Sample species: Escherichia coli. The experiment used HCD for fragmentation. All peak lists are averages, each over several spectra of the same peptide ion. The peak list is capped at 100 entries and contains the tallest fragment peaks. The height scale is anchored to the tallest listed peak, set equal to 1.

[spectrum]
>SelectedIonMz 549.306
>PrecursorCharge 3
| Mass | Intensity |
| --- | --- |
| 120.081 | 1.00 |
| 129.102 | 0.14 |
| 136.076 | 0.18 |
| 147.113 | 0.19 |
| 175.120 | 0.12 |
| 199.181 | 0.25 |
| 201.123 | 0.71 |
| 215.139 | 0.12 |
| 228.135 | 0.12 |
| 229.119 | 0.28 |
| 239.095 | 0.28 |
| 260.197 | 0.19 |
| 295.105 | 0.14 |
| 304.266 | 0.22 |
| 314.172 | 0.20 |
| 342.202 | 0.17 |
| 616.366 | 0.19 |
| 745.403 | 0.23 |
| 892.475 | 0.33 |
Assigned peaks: [(120.081, "imm. F"), (129.102, "y1-H2O"), (147.113, "y1"), (201.123, "a2"), (228.135, "NL internal"), (229.119, "b2"), (260.197, "y2"), (314.172, "IEA internal"), (342.202, "b3"), (616.366, "y5"), (745.403, "y6"), (892.475, "y7")]
Sequence: DLIIEAVFENLELK 0.99
Modifications: none | Chemical formula: C76H124N16O24 | Theoretical neutral mass: 1644.8974 Da | Matched intensity: 74% | Cleavages seen: 7 of 13 | Species: Escherichia coli | Order not fixed by the main ion series: D1-L2, I4-V7, N10-E12